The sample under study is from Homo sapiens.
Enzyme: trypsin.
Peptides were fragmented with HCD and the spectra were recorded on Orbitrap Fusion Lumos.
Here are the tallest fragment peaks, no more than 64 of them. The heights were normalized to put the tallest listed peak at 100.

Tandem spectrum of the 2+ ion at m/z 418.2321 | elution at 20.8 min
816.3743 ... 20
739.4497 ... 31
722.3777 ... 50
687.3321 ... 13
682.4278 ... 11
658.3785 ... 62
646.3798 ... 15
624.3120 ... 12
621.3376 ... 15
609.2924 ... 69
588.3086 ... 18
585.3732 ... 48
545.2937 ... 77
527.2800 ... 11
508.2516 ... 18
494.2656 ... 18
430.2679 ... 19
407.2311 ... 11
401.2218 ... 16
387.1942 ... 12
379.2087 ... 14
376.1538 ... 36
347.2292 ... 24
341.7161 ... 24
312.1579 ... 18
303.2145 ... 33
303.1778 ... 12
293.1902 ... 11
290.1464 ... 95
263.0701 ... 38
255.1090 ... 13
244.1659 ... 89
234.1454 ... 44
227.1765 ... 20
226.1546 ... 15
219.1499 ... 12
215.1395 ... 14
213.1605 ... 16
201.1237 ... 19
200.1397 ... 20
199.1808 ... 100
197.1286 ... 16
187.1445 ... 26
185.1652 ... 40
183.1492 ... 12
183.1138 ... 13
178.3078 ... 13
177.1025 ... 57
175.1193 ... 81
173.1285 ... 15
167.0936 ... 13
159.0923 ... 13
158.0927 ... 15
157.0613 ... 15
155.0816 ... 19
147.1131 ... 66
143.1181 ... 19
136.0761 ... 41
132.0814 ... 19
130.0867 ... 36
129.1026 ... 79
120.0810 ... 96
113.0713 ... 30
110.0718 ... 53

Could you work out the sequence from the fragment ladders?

Given a precursor m/z of 418.2321 and a charge of 2+, the neutral mass equals 834.450 Da.

y series, C-terminal end first, starting from the mass of water plus a proton (19.018):
y1 147.1131: +128.0953 = K
y2 234.1454: +87.0323 = S
y3 347.2292: +113.0838 = L/I
y4 494.2656: +147.0364 = M(+15.99)
y5 609.2924: +115.0268 = D
y6 722.3777: +113.0853 = L/I
What is left from the last y ion to MH+: 113.08 = L/I

It matches LLDM(+15.99)LSK, which is 834.452 Da by calculation. The steps do not tell L from I, so the letters chosen there are not shown by the ladders.

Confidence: good
Annotation:
y1: 147.1131
y2: 234.1454
y3: 347.2292
y4: 494.2656
y5: 609.2924
y6: 722.3777
b2: 227.1765
y1-18: 129.1026
y1-17: 130.0867
y4-64: 430.2679
y5-64: 545.2937
y6-64: 658.3785
a2: 199.1808
internal LDM(+15.99): 376.1538